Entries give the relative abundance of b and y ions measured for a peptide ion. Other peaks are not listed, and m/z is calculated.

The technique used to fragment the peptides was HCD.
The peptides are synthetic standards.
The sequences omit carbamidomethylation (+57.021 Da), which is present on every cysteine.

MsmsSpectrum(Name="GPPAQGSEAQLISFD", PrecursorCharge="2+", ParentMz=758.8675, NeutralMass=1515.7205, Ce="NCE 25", peaks={1149.590: (100, "b12"), 368.145: (92, "y3"), 1036.506: (90, "b11"), 281.113: (90, "y2"), 923.422: (73, "b10"), 451.230: (38, "b5"), 134.045: (21, "y1"), 1236.622: (20, "b13"), 323.171: (19, "b4"), 481.229: (17, "y4"), 594.313: (14, "y5"), 724.326: (14, "b8"), 508.251: (13, "b6"), 795.363: (10, "b9"), 252.134: (9, "b3"), 155.081: (7, "b2")})

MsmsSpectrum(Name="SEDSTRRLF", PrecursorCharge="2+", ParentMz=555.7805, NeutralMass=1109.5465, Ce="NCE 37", peaks={390.230: (100, "y6^2+"), 217.082: (48, "b2"), 447.743: (40, "y7^2+"), 416.699: (30, "b7^2+"), 332.109: (15, "b3"), 166.086: (14, "y1"), 473.241: (12, "b8^2+"), 435.271: (12, "y3"), 512.265: (5, "y8^2+"), 279.170: (4, "y2"), 296.190: (3, "y4^2+"), 346.714: (3, "y5^2+"), 676.290: (3, "b6"), 419.141: (1, "b4"), 894.479: (1, "y7"), 779.452: (1, "y6"), 591.373: (1, "y4"), 945.475: (1, "b8"), 692.420: (1, "y5")})

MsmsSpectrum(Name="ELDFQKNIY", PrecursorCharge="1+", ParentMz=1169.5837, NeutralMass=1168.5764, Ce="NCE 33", peaks={875.426: (100, "b7"), 537.303: (82, "y4"), 358.161: (67, "b3"), 988.510: (53, "b8"), 633.288: (53, "b5"), 505.229: (31, "b4"), 761.383: (21, "b6"), 243.134: (17, "b2"), 409.208: (5, "y3")})